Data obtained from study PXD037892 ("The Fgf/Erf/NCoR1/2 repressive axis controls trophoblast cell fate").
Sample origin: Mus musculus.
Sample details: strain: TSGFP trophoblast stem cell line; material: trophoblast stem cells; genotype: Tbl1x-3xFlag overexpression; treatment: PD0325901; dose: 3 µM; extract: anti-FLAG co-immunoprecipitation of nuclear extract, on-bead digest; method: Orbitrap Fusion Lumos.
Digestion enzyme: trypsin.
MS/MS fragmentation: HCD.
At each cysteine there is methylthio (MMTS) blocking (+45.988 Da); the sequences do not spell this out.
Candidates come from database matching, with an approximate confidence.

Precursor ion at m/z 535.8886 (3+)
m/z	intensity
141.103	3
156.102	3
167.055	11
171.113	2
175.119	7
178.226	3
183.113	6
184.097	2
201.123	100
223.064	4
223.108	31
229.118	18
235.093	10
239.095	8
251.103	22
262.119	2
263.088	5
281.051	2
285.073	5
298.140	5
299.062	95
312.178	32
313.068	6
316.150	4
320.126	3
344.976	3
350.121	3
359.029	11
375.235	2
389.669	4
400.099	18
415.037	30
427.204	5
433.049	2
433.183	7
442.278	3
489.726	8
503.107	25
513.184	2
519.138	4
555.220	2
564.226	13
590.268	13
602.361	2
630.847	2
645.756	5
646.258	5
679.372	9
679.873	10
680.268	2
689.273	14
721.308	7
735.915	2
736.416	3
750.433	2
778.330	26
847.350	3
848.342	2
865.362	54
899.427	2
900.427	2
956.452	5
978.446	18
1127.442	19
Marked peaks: 175.12 [y1], 312.18 [y2], 427.20 [y3], 590.27 [y4], 721.31 [y5], 778.33 [y6], 389.67 [y6++], 865.36 [y7], 433.18 [y7++], 978.45 [y8], 489.73 [y8++], 1127.44 [y9], 564.23 [y9++], 645.76 [y10++], 689.27 [y11++], 229.12 [b2], 316.15 [b3], 847.35 [y7-H2O], 848.34 [y7-NH3], 555.22 [y9-H2O++], 680.27 [y11-H2O++], 298.14 [b3-H2O], 201.12 [a2], 223.11 [int. SY-CO], 235.09 [int. CL-CO], 251.10 [int. SY], 263.09 [int. CL], 285.07 [int. YC-CO], 313.07 [int. YC], 350.12 [int. CLS], 400.10 [int. SYC], 513.18 [int. LSYC], 646.26 [y10++ isotope]
Peptide call: DLSYCLSGMYDHR (confident, 99%)
Elemental formula: C67H100N18O22S3 | Monoisotopic mass: 1604.6422 Da | Matched intensity: 64% | Observed mass: 1604.644 Da | Residues whose order the peaks leave open: D1-L2